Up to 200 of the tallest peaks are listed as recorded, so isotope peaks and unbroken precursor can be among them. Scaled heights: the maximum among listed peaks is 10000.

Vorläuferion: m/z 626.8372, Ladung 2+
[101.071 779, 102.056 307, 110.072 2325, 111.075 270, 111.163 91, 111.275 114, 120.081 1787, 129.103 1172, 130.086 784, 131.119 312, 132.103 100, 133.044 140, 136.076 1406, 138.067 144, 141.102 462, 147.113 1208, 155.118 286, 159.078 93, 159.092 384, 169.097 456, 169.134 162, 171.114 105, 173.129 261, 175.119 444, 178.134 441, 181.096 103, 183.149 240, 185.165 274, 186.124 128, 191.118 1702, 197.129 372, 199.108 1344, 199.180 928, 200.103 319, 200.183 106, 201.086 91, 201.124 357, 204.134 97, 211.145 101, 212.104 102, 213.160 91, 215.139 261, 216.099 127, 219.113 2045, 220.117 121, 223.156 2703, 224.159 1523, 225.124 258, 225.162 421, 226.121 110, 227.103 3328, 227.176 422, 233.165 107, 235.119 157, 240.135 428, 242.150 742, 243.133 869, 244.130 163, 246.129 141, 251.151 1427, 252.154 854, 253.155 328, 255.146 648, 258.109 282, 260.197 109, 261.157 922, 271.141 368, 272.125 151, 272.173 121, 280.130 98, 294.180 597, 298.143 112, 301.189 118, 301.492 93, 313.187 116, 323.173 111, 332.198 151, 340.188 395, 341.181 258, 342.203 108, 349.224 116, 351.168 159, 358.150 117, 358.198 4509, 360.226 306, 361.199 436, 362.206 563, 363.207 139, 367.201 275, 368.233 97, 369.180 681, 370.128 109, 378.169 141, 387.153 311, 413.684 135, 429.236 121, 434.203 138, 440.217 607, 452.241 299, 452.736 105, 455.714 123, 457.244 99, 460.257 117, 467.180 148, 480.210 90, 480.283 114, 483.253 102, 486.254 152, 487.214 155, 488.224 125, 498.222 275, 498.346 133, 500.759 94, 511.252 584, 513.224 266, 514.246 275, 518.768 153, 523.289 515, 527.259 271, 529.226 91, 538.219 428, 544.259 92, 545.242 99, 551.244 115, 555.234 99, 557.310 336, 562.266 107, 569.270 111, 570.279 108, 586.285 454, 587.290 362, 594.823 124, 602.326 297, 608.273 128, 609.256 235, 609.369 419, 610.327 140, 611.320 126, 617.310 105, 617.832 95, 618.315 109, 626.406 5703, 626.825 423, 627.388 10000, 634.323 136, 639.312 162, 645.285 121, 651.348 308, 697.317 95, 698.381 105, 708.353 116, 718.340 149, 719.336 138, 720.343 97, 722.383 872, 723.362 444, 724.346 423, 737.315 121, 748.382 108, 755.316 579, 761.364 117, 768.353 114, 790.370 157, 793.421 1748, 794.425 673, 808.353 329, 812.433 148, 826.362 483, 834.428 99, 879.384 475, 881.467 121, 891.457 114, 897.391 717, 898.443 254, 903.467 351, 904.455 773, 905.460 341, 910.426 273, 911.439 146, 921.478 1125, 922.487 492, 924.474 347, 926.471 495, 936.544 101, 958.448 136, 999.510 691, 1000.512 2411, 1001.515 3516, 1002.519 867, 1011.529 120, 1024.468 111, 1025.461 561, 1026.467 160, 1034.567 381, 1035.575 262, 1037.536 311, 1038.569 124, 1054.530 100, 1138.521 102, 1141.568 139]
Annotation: y1 +K 147.113; y2 +N 261.157; y3 +V 360.226; y4 +Y 523.289; y5 +Q 651.348; y6 +A 722.383; y7 +A 793.421; y8 +Q 921.478; y9 +I 1034.567; b2 +AF 219.113; b3 +I 332.198; b4 +Q 460.257; b6 +AA 602.326; y1-H2O 129.103; y1-NH3 130.086; y2-NH3 244.130; y5-NH3 634.323; y8-NH3 904.455; y8-NH3 2+ 452.736; a2 191.118; precursor-H2O 2+ 617.832; internal-QAA 271.141; internal-IQA 313.187; internal-AAQY 434.203; Imm-Q 101.071; Imm-F 120.081; Imm-Y 136.076; b2 iso1 220.117; y7 iso1 794.425; y8-NH3 iso1 905.460; y8 iso1 922.487; y9 iso1 1035.575
Peptide matches: {"AFIQAAQYVNK": 0.99}
Formula: C58H89N15O16
Monoisotopic mass: 1251.6612 Da
Error: -1.1 ppm
Bonds covered: 9 of 10
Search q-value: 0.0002
Protein: Cytosolic 5'-nucleotidase 1A (LOC770392, A0A8V1A2V6)
Protein positions: 68-78
Protein's organism: Gallus gallus
Neutral mass: 1251.660 Da
Stretches of unproven order: A1-F2

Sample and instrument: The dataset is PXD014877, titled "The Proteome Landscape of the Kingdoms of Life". Recorded for this sample: organism: Gallus gallus; fraction: high-pH fraction 7. Proteins were subjected to digestion with trypsin. MS/MS on Q Exactive, fragmentation by HCD.